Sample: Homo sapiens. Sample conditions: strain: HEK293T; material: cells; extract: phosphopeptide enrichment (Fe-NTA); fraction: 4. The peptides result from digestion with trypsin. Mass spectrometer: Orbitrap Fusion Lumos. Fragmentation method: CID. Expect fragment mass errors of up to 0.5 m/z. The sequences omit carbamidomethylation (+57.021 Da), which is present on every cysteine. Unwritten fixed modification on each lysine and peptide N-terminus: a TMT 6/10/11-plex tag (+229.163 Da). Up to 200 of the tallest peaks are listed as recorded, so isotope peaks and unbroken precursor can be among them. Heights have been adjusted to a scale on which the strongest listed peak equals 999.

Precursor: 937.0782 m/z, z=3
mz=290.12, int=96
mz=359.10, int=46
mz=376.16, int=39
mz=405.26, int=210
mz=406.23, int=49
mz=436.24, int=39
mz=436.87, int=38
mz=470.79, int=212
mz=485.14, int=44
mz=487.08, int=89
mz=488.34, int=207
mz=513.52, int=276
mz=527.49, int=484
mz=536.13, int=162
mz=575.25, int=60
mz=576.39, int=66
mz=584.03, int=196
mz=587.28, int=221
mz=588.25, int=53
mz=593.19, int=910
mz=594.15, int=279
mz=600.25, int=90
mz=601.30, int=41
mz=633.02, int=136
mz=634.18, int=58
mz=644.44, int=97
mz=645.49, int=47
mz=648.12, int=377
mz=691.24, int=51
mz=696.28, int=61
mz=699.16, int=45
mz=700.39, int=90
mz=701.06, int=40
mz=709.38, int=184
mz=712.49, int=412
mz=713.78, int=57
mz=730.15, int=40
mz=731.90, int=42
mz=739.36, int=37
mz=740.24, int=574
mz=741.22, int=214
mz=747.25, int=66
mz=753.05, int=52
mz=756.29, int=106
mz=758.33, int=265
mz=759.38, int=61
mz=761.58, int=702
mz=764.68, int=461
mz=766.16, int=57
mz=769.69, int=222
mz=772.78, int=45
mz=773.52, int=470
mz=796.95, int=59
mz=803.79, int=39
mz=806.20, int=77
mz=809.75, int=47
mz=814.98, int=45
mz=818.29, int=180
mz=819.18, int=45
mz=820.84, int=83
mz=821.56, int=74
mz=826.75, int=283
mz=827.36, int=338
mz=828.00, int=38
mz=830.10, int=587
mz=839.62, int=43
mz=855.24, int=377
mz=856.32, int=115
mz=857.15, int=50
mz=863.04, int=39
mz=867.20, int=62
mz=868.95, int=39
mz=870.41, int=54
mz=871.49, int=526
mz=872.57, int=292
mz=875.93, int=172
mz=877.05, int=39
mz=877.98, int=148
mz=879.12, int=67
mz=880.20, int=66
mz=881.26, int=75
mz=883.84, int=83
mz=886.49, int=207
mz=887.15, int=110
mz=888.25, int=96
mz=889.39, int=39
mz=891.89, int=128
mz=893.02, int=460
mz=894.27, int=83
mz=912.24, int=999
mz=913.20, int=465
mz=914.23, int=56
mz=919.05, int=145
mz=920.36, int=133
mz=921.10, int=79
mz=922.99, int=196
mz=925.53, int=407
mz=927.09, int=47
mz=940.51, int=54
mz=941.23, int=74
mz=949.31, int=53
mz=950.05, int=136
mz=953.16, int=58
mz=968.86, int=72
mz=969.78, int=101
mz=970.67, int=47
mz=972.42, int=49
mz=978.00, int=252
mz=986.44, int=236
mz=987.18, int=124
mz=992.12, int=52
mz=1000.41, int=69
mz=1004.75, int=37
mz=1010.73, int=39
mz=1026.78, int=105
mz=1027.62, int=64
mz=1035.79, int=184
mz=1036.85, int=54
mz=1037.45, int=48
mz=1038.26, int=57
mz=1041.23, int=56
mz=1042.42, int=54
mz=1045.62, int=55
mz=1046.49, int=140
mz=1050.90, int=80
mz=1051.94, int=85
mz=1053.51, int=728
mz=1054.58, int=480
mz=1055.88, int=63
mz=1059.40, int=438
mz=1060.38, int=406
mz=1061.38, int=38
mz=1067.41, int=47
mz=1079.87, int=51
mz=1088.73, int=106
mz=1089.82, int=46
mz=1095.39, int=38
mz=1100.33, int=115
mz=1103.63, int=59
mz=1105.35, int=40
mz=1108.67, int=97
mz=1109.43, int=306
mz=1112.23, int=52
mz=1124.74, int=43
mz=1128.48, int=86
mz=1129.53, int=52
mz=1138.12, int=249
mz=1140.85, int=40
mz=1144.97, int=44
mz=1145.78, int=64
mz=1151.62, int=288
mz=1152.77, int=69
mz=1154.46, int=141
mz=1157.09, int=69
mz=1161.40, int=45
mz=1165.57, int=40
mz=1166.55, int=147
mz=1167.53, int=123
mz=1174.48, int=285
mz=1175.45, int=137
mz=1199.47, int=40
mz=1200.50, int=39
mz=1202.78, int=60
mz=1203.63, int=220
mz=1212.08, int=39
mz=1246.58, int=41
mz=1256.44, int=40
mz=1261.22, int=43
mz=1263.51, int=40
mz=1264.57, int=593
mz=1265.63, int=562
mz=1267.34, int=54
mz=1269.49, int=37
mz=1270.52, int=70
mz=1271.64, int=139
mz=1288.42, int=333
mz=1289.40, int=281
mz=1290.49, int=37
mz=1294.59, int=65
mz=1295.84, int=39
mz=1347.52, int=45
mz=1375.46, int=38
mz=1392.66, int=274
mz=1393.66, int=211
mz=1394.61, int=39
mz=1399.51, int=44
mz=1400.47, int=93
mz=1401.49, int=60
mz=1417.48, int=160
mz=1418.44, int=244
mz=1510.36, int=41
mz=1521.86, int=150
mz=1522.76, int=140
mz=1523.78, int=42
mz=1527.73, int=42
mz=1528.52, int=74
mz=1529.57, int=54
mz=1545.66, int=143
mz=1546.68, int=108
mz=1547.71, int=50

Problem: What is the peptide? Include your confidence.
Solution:
1. EEVGNIS(ph)ILQENDFGDFGMDDR (confidence 99%)

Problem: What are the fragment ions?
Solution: 912.24 -> y(8); 593.19 -> y(5); 1053.51 -> b(8)-H3PO4; 761.58 -> b(11)²⁺; 1264.57 -> b(9); 830.10 -> y(14)²⁺; 740.24 -> y(6); 1265.63 -> b(9) M+1; 871.49 -> b(6); 1054.58 -> b(8)-H3PO4 M+1; 773.52 -> y(13)²⁺; 913.20 -> y(8) M+1; 1059.40 -> y(9); 712.49 -> b(11)-H3PO4²⁺; 855.24 -> y(7); 827.36 -> b(13)-H3PO4²⁺; 1288.42 -> y(11); 1109.43 -> b(17)²⁺; 872.57 -> b(6) M+1; 1151.62 -> b(8); 1174.48 -> y(10); 1289.40 -> y(11) M+1; 594.15 -> y(5) M+1; 1392.66 -> b(10); 758.33 -> b(5); 978.00 -> b(15)²⁺; 986.44 -> b(16)-H3PO4²⁺; 587.28 -> b(3); 741.22 -> y(6) M+1; 1393.66 -> b(10) M+1; 405.26 -> y(3); 488.34 -> b(2); 886.49 -> y(15)²⁺; 709.38 -> y(12)²⁺; 818.29 -> b(12)²⁺; 875.93 -> b(13)²⁺; 536.13 -> y(4); 1417.48 -> y(12); 1166.55 -> b(9)-H3PO4; 1545.66 -> y(13); 1175.45 -> y(10) M+1; 1167.53 -> b(9)-H3PO4 M+1; 856.32 -> y(7) M+1; 1546.68 -> y(13) M+1; 1088.73 -> b(18)-H3PO4²⁺; 969.78 -> y(16)²⁺; 290.12 -> y(2); 1400.47 -> y(12)-NH3; 700.39 -> y(12)-H2O²⁺; 1128.48 -> b(18)-H2O²⁺; 1152.77 -> b(8) M+1; 759.38 -> b(5) M+1; 1401.49 -> y(12)-NH3 M+1; 588.25 -> b(3) M+1; 406.23 -> y(3) M+1; 359.10 -> b(1); 1161.40 -> y(20)²⁺; 1246.58 -> b(9)-H2O

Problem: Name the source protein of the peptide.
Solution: Double-strand-break repair protein rad21 homolog (RAD21, O60216), residues 147 to 168.

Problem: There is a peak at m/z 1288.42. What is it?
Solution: You are looking at y(11) at m/z 1288.42, which corresponds to the last 11 residues (NDFGDFGMDDR), charge 1+.